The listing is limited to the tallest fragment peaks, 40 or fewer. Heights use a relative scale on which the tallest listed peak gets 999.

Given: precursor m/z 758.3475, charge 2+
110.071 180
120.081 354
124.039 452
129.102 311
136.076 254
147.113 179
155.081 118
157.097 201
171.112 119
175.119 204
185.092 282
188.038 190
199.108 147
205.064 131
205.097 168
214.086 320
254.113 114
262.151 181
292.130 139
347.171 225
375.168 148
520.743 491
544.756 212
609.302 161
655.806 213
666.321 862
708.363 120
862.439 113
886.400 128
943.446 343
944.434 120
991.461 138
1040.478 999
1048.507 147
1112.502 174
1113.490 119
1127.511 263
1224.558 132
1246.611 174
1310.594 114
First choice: FGSPSPGGYPGSYSR (confidence 0.99)
Mods: none | Precursor mass error: +0.9 ppm | Matched intensity: 52% | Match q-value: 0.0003 | From protein: M-phase-specific PLK1-interacting protein (MPLKIP, Q8TAP9) | Location: 78-92 | Organism: Homo sapiens | Observed mass: 1514.680 Da | Residues the ladder does not order: F1-G2, P6-G7, G8-Y9, P10-Y13
Peak assignments:
Imm-F	120.081
Imm-Y	136.076
internal PG	155.081
internal SP-CO	157.097
y1	175.119
internal SP	185.092
b2	205.097
y2	262.151
b3	292.130
internal PGGY	375.168
y10 2+	520.743
y6	666.321
y8	886.400
y10	1040.478
y11	1127.511
y12	1224.558

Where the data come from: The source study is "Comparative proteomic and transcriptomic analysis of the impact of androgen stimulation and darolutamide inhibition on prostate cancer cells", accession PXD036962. Source species: Homo sapiens. Recorded for this sample: strain: VCaP; material: prostate cancer cell line. The peptides result from digestion with trypsin. Mass spectrometer Q Exactive Plus, fragmentation HCD.